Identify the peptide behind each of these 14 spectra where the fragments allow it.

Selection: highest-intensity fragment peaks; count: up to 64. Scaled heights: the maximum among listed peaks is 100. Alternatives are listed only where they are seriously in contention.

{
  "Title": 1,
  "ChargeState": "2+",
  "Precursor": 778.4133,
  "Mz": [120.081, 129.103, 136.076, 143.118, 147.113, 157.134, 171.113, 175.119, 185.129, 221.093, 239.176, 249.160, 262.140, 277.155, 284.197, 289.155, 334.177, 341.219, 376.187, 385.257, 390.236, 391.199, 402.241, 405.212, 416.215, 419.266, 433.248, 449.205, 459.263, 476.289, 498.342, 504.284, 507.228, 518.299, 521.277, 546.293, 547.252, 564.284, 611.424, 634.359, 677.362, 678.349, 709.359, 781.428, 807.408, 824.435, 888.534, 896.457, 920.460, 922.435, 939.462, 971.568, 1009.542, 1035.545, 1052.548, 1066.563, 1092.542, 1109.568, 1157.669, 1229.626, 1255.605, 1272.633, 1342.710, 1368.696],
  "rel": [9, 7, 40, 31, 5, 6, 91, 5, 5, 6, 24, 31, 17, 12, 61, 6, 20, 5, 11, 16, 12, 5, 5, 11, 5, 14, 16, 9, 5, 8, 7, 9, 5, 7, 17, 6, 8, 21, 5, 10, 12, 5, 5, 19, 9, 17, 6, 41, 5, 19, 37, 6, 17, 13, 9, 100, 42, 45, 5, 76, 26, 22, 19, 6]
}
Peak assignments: no assignments
Likeliest peptide: no peptide assigned

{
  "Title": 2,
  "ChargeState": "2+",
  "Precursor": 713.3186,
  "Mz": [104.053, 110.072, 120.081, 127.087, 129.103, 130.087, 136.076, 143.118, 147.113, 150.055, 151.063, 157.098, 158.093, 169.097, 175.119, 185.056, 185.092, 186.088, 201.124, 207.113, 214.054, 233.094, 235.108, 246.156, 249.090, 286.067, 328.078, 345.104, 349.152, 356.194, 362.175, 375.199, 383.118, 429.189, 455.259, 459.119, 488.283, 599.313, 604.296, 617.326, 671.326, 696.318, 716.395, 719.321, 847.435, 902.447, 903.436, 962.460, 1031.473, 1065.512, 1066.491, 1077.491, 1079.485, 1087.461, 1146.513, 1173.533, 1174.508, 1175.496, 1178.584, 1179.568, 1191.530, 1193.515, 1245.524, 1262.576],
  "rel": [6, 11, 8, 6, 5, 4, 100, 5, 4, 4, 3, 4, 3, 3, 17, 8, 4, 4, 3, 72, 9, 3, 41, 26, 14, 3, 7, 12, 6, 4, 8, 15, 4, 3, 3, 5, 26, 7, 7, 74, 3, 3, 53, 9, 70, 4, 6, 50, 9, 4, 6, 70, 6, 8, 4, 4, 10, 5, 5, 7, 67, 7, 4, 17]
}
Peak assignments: [(136.076, "Imm-Y"), (617.326, "y5"), (207.113, "a2"), (847.435, "y7"), (1077.491, "y9"), (1191.530, "y10"), (716.395, "y6"), (962.460, "y8"), (235.108, "b2"), (246.156, "y2"), (488.283, "y4"), (1262.576, "y11"), (175.119, "y1"), (375.199, "y3"), (345.104, "int. NN(deam)D"), (1174.508, "y10-17"), (599.313, "y5-18"), (349.152, "b3"), (104.053, "Imm-M"), (186.088, "int. AN"), (1173.533, "y10-18"), (158.093, "y1-17")]
Likeliest peptide: YANN(deam)DMVELEAR
ID confidence: 0.99

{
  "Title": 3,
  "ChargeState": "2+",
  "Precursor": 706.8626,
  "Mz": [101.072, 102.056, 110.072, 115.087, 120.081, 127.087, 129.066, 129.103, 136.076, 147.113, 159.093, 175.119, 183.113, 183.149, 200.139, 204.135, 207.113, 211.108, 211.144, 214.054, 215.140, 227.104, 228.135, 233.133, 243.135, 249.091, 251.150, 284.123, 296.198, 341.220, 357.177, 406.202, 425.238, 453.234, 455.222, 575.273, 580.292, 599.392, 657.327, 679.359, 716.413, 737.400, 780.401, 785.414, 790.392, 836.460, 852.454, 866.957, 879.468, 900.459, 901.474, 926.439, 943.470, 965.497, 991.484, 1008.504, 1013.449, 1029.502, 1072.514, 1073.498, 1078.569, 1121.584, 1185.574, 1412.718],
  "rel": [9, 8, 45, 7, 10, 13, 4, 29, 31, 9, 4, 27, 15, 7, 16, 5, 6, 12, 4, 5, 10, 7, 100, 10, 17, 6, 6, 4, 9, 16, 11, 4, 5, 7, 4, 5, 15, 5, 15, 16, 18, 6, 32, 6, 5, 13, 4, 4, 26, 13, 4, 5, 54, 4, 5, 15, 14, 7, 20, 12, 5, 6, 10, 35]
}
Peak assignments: [(228.135, "b2"), (943.470, "y7"), (1412.718, "p"), (780.401, "y6"), (136.076, "Imm-Y"), (175.119, "y1"), (879.468, "y7-64"), (1072.514, "y8"), (243.135, "int. LE"), (200.139, "a2"), (679.359, "y5"), (341.220, "b3"), (580.292, "y4"), (211.108, "b2-17"), (357.177, "int. NLE"), (215.140, "int. LE-28"), (102.056, "Imm-E"), (453.234, "b4-17"), (926.439, "y7-17")]
Likeliest peptide: LNLEYTVM(ox)SK(carb)R
ID confidence: 0.90

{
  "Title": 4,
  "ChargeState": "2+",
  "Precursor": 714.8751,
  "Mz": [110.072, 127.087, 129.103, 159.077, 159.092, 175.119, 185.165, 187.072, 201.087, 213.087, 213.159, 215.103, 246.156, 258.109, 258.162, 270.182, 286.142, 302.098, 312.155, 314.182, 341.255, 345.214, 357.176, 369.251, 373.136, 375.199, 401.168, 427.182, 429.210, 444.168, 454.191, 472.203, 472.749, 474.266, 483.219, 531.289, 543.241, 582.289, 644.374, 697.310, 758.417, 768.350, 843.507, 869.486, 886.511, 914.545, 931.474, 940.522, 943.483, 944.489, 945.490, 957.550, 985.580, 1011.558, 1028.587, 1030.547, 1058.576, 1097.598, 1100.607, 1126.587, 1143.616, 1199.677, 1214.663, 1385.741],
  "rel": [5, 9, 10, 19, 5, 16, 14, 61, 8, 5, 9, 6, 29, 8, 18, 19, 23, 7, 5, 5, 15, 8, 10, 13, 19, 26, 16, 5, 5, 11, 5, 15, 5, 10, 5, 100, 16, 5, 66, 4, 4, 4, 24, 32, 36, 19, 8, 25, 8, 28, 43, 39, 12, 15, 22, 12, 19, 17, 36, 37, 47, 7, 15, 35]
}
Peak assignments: [(531.289, "y5"), (644.374, "y6"), (187.072, "b2"), (1143.616, "y11"), (957.550, "y9"), (1126.587, "y11-17"), (886.511, "y8"), (869.486, "y8-17"), (246.156, "y2"), (375.199, "y3"), (940.522, "y9-17"), (286.142, "b3"), (1028.587, "y10"), (270.182, "int. LGV"), (159.077, "a2"), (175.119, "y1"), (543.241, "b6"), (401.168, "b4"), (1011.558, "y10-17"), (472.203, "b5"), (474.266, "y4"), (357.176, "int. AVDA"), (201.087, "int. EA"), (258.109, "int. DAA"), (215.103, "int. VD"), (454.191, "b5-18"), (429.210, "int. DAAK(carb)"), (314.182, "int. AAK(carb)"), (697.310, "b7-17"), (768.350, "b8-17")]
Likeliest peptide: DAVDAAK(carb)ALGVEAR
ID confidence: 0.85

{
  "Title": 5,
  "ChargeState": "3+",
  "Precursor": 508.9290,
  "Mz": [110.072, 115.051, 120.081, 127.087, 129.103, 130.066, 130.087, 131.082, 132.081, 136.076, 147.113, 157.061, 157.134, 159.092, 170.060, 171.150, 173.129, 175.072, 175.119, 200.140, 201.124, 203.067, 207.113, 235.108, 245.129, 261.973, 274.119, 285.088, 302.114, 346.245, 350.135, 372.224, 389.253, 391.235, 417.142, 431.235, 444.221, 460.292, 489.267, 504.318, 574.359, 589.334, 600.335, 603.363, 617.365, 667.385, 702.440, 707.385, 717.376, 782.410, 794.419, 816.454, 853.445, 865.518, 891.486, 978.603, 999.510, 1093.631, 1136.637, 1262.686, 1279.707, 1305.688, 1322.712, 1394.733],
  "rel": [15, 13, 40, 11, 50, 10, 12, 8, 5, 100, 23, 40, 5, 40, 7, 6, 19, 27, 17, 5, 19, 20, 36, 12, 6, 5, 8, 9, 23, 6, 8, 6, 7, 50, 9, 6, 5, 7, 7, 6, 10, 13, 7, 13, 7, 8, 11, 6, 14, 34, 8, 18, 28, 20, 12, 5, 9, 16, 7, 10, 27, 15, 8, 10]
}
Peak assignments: no assignments
Likeliest peptide: none found

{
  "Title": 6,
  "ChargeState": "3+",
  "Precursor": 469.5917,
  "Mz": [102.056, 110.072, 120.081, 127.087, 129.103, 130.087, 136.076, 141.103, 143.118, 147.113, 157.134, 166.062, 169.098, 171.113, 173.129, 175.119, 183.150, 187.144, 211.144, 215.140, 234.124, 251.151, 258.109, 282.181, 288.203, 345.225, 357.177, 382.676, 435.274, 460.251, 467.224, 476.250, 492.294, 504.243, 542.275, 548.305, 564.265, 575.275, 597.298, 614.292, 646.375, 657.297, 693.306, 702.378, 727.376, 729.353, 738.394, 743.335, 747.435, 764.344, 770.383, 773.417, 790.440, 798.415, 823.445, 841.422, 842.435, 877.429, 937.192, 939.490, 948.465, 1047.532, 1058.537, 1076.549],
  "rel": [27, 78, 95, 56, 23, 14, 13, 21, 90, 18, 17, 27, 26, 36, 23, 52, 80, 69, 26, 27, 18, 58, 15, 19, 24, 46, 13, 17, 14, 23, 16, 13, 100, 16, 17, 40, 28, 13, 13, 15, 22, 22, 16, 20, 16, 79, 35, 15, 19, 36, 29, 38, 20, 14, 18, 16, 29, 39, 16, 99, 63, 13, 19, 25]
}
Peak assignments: [(120.081, "Imm-F"), (143.118, "a2"), (548.305, "y5"), (773.417, "y7-17"), (171.113, "b2"), (842.435, "b8-17"), (129.103, "y1-18"), (702.378, "y6-17"), (790.440, "y7"), (147.113, "y1"), (504.243, "b5"), (258.109, "int. AAD"), (130.087, "y1-17"), (357.177, "b4"), (476.250, "a5")]
Likeliest peptide: VAADFLAK(carb)NTSVK
ID confidence: 0.75

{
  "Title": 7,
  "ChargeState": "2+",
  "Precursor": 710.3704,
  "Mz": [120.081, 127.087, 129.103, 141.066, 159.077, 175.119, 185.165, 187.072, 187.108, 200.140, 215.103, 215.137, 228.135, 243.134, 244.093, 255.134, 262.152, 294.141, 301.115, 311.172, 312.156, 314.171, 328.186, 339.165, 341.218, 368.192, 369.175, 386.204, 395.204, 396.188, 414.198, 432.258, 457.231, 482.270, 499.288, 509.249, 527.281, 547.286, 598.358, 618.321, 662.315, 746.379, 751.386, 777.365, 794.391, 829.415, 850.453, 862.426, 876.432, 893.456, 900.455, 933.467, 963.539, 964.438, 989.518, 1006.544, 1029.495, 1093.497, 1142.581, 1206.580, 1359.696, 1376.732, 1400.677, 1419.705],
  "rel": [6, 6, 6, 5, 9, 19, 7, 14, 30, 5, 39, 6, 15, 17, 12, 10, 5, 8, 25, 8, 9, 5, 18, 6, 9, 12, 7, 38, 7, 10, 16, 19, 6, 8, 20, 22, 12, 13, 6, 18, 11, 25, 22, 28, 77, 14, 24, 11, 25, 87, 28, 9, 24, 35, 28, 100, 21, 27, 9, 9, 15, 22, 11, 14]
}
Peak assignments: [(1006.544, "y8"), (893.456, "y7"), (794.391, "y6"), (386.204, "a5"), (777.365, "y6-17"), (989.518, "y8-17"), (301.115, "b4"), (876.432, "y7-17"), (509.249, "y4"), (499.288, "a6"), (175.119, "y1"), (414.198, "b5"), (228.135, "int. GGI"), (187.072, "b2"), (244.093, "b3"), (527.281, "b6"), (396.188, "b5-18"), (341.218, "int. GGIL"), (159.077, "a2"), (395.204, "y3")]
Likeliest peptide: GEGGILVNK(carb)NGYR
ID confidence: 0.90

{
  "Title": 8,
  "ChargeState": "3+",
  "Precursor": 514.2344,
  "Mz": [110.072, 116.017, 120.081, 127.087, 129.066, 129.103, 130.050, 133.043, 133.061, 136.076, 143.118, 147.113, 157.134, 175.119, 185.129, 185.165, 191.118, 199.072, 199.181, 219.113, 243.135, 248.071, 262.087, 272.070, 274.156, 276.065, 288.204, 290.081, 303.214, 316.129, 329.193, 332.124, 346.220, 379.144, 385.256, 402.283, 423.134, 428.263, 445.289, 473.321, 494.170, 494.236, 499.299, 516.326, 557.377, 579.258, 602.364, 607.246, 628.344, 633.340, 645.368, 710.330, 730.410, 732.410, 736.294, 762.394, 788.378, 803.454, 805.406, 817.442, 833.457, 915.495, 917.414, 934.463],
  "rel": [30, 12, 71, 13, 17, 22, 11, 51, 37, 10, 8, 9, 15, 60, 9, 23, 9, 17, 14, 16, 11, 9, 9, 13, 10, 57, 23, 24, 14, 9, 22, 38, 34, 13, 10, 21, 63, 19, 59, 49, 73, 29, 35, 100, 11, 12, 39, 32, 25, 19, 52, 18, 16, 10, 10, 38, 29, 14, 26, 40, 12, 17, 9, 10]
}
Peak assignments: [(516.326, "y4"), (494.170, "b4"), (120.081, "Imm-F"), (423.134, "b3"), (175.119, "y1"), (445.289, "y3"), (276.065, "b2"), (645.368, "y5"), (133.043, "Imm-C(cam)"), (499.299, "y4-17"), (346.220, "y2"), (788.378, "y6-17"), (805.406, "y6"), (628.344, "y5-17"), (290.081, "int. EC(cam)"), (329.193, "y2-17"), (428.263, "y3-17"), (219.113, "int. FA"), (157.134, "int. AL-28"), (272.070, "int. EC(cam)-18"), (379.144, "int. C(cam)FA"), (243.135, "int. LE"), (736.294, "b6"), (248.071, "a2"), (185.129, "int. AL"), (917.414, "y7-17"), (262.087, "int. EC(cam)-28"), (191.118, "int. FA-28")]
Likeliest peptide: DC(cam)FALEC(cam)EAVK(carb)R
ID confidence: 0.90

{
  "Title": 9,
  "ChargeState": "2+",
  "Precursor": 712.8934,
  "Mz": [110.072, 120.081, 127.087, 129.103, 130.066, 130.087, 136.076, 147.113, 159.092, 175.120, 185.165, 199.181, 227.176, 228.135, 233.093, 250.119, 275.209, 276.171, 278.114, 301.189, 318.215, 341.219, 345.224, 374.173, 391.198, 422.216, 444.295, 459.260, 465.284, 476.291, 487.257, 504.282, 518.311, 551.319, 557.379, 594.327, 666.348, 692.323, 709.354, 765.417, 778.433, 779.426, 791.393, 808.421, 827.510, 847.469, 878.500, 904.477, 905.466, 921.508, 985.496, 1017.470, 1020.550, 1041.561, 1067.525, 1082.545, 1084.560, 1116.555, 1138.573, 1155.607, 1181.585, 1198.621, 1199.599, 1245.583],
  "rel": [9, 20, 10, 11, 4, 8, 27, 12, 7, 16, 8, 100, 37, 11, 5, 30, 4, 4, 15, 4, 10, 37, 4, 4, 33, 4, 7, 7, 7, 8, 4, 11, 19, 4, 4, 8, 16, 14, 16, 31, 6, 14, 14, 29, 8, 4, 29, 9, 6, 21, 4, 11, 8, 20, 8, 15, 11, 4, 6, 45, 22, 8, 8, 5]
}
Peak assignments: [(199.181, "a2"), (341.219, "b3"), (227.176, "b2"), (391.198, "int. INY"), (250.119, "int. NY-28"), (808.421, "y6"), (136.076, "Imm-Y"), (1181.585, "y9-17"), (921.508, "y7"), (120.081, "Imm-F"), (709.354, "y5"), (278.114, "int. NY"), (692.323, "y5-17"), (791.393, "y6-17"), (147.113, "y1"), (504.282, "b4"), (129.103, "y1-18"), (228.135, "int. IN"), (318.215, "y2"), (904.477, "y7-17"), (1198.621, "y9"), (594.327, "y4"), (130.087, "y1-17"), (476.291, "a4"), (465.284, "y3"), (487.257, "b4-17"), (301.189, "y2-17")]
Likeliest peptide: LINYLVDEFK(carb)K
ID confidence: 0.90

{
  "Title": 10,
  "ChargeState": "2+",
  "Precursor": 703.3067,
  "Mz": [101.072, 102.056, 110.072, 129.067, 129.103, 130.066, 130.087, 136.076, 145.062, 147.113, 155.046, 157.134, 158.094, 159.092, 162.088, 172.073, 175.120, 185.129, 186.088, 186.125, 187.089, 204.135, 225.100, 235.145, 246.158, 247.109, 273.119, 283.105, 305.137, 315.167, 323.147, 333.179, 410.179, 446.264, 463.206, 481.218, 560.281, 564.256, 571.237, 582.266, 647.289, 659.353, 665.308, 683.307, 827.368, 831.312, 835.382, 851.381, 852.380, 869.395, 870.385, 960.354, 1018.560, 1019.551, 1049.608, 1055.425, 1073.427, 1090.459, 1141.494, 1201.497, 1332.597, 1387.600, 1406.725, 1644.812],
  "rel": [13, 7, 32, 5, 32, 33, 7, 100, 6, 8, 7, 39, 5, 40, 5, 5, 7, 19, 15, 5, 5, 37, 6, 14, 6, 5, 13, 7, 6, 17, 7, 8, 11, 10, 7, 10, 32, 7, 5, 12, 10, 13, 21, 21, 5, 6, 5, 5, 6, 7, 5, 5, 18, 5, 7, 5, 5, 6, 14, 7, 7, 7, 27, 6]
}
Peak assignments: [(136.076, "Imm-Y"), (157.134, "a2"), (204.135, "y2"), (129.103, "y1-18"), (185.129, "b2"), (315.167, "y3-18"), (446.264, "y4"), (333.179, "y3"), (147.113, "y1"), (130.087, "y1-17"), (102.056, "Imm-E"), (831.312, "b7"), (1055.425, "b9-18"), (960.354, "b8"), (835.382, "y7-17"), (186.125, "y2-18")]
Likeliest peptide: ALEESNYELEGK with an aluminium ion in place of three protons (+23.958 Da) (unlocalised)
ID confidence: 0.90

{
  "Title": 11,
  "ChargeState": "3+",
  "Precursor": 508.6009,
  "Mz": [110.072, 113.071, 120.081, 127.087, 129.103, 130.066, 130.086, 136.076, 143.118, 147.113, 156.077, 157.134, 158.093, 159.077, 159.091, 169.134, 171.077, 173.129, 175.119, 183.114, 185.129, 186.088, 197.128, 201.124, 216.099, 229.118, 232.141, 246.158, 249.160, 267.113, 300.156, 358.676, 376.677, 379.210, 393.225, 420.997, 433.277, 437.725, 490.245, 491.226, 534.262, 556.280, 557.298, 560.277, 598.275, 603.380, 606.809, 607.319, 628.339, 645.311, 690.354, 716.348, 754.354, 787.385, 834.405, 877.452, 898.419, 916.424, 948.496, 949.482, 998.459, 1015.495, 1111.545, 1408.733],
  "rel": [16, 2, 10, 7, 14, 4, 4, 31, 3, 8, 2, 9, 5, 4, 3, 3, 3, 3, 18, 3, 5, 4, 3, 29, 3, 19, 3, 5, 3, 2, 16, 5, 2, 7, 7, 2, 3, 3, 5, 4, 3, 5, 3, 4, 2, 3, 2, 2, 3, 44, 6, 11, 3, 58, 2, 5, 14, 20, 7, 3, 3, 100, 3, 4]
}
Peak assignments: [(136.076, "Imm-Y"), (300.156, "b3"), (129.103, "y1-18"), (157.134, "a2"), (147.113, "y1"), (948.496, "y8"), (185.129, "b2"), (556.280, "y9(2+)"), (877.452, "y7"), (130.086, "y1-17"), (603.380, "y5"), (433.277, "y3"), (1111.545, "y9")]
Likeliest peptide: IADIYANC(cam)GITK(cam)K
ID confidence: 0.75

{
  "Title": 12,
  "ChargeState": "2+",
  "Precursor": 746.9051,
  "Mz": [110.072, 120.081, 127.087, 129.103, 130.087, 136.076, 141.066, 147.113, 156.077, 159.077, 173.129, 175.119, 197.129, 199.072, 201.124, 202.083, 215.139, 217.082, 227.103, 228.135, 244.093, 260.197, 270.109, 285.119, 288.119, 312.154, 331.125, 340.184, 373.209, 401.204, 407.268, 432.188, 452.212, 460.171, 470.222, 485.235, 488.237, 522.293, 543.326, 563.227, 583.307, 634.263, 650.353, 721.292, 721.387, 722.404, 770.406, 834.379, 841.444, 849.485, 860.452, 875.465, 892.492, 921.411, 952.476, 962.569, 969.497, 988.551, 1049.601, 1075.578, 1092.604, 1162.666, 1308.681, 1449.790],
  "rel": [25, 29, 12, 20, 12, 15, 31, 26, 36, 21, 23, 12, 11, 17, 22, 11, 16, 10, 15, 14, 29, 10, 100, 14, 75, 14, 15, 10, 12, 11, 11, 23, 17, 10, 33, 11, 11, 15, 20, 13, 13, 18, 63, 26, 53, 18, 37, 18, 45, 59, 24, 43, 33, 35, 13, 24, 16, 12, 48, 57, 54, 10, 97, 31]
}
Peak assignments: [(270.109, "b3-18"), (288.119, "b3"), (650.353, "y6"), (1075.578, "y10-17"), (1092.604, "y10"), (721.387, "y7"), (875.465, "y8-17"), (470.222, "b5-18"), (892.492, "y8"), (141.066, "b2-18"), (244.093, "int. GAD"), (120.081, "Imm-F"), (147.113, "y1"), (173.129, "int. IS-28"), (201.124, "int. IS"), (159.077, "b2"), (129.103, "y1-18"), (199.072, "int. SE-18"), (522.293, "y4"), (583.307, "b6-18"), (988.551, "y9-17"), (130.087, "y1-17"), (373.209, "a4"), (401.204, "b4"), (407.268, "y3"), (488.237, "b5"), (260.197, "y2"), (217.082, "int. SE")]
Likeliest peptide: ASEISIK(carb)AGADFIK
ID confidence: 0.90

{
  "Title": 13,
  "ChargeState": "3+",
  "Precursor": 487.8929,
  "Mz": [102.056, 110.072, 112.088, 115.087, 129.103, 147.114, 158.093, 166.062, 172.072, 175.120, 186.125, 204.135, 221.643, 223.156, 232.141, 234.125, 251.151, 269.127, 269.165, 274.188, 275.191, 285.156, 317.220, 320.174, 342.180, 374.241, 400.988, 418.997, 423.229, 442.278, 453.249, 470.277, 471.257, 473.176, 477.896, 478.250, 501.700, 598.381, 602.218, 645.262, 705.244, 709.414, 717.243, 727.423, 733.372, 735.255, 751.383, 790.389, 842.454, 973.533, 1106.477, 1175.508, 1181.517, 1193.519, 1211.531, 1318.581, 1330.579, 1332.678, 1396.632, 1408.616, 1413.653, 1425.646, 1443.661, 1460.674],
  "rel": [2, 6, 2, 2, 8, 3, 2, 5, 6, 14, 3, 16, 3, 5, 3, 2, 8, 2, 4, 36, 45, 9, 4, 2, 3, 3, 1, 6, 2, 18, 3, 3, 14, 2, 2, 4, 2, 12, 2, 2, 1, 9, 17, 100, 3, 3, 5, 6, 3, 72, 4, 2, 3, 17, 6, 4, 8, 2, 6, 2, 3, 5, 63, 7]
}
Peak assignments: [(727.423, "y6"), (442.278, "y4"), (717.243, "b6-18"), (1193.519, "y10-18"), (175.120, "y1"), (598.381, "y5"), (709.414, "y6-18"), (1330.579, "y11-18"), (251.151, "b2"), (110.072, "Imm-H"), (1211.531, "y10"), (223.156, "a2"), (1106.477, "y9-18"), (232.141, "y2"), (735.255, "b6"), (842.454, "y7"), (221.643, "y4(2+)"), (112.088, "Imm-R-17"), (158.093, "y1-17"), (501.700, "b8-18(2+)"), (320.174, "b3-18"), (473.176, "b4-18"), (602.218, "b5-18"), (102.056, "Imm-E")]
Likeliest peptide: IHSEEDERPIGR with an aluminium ion in place of three protons (+23.958 Da); the site is not settled
ID confidence: 0.90

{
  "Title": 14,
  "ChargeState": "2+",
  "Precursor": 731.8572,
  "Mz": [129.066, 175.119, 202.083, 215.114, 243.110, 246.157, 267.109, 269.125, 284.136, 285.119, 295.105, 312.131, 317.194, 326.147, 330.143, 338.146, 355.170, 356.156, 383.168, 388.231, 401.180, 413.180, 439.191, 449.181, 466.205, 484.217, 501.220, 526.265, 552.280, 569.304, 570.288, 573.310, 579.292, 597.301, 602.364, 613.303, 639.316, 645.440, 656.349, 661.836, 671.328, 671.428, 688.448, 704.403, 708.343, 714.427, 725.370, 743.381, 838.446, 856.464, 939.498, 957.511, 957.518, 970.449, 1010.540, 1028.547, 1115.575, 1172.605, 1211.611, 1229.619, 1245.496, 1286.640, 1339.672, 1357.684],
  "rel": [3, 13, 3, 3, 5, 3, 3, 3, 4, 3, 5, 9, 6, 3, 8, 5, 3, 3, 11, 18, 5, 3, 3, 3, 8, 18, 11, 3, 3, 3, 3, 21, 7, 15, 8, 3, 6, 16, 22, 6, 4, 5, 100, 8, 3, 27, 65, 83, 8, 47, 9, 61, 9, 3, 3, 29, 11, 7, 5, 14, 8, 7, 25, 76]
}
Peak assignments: no assignments
Likeliest peptide: no confident match

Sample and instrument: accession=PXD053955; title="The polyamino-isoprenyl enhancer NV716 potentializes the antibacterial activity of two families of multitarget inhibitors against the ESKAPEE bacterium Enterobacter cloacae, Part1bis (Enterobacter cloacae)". Material from Enterobacter cloacae was analysed. Protease for the digest: trypsin. The instrument used was Q Exactive Plus. Note that fragments of known charge are reported as if singly charged.